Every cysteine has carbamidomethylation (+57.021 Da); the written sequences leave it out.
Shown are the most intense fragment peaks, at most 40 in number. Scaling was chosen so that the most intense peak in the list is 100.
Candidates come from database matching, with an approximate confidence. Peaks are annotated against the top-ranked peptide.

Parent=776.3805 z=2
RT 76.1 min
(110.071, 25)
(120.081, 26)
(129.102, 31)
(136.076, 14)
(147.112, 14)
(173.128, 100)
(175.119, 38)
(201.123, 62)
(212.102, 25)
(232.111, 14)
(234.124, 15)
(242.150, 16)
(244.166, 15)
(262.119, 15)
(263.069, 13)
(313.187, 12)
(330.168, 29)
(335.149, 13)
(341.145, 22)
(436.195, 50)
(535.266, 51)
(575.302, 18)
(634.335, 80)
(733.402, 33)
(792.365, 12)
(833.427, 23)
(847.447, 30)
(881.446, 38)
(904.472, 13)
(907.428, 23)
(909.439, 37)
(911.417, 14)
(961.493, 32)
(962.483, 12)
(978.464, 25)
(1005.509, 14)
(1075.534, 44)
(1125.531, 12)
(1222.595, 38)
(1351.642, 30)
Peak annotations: y1 +R = 175.119, y2 +C = 335.149, y8 = 907.428, y9 +A = 978.464
Top candidate: VVDM[+15.9949]LATSADVVCR
Estimated probability: 90%
Lower-ranked matches: none
Formula: C63H110N18O23S2
Error: +2.0 ppm
From protein: Adenylosuccinate synthetase (DPMN_101298, A0A9D4R8Z8)
Location: 55-68
Measured neutral mass: 1550.746 Da
Order not fixed by the main ion series: V1-L5, T7-V12

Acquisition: Origin (species): Dreissena rostriformis bugensis. The sample: material: digestive gland. The digest was prepared with trypsin. Acquisition instrument: Q Exactive HF-X.